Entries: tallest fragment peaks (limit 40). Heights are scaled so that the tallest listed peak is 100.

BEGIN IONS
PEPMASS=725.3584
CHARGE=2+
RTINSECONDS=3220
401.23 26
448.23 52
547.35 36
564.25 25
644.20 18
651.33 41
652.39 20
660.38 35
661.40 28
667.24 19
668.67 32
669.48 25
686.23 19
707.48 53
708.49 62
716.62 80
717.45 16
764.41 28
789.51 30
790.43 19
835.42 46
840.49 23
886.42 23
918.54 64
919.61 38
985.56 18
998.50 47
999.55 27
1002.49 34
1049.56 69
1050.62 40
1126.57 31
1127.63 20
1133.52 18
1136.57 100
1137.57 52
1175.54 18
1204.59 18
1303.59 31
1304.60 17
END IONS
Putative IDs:
* AGNASMEEIVMAVK: 99%
Modified residues: none
Calculated monoisotopic mass: 1448.7003 Da
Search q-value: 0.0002
Order not shown by the fragments: A1-A4
Ions assigned:
| m/z | ion |
|---|---|
| 1136.57 | y10 |
| 716.62 | parent-H2O 2+ |
| 1049.56 | y9 |
| 918.54 | y8 |
| 1137.57 | y10 iso1 |
| 448.23 | y4 |
| 1050.62 | y9 iso1 |
| 919.61 | y8 iso1 |
| 547.35 | y5 |
| 660.38 | y6 |
| 1002.49 | b10 |
| 1303.59 | b13 |
| 789.51 | y7 |
| 401.23 | b5 |
| 886.42 | b9-NH3 |
| 790.43 | y7 iso1 |
| 1204.59 | b12 |
| 1133.52 | b11 |
| 644.20 | b7-NH3 |

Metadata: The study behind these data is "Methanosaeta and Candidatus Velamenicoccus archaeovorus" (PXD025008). Sample details: run type: fraction series; organism: Methanosaeta and Candidatus Velamenicoccus archaeovorus (enrichment culture); material: cells; medium: methanogenic medium with limonene as carbon source; extract: 10 000 S pellet (10kS cells); fraction: gel slice 01. enzyme=trypsin. The peptide ions were fragmented by CID; the mass spectrometer was LTQ Orbitrap Velos. Low-resolution MS/MS; allow 0.5 m/z on fragment masses.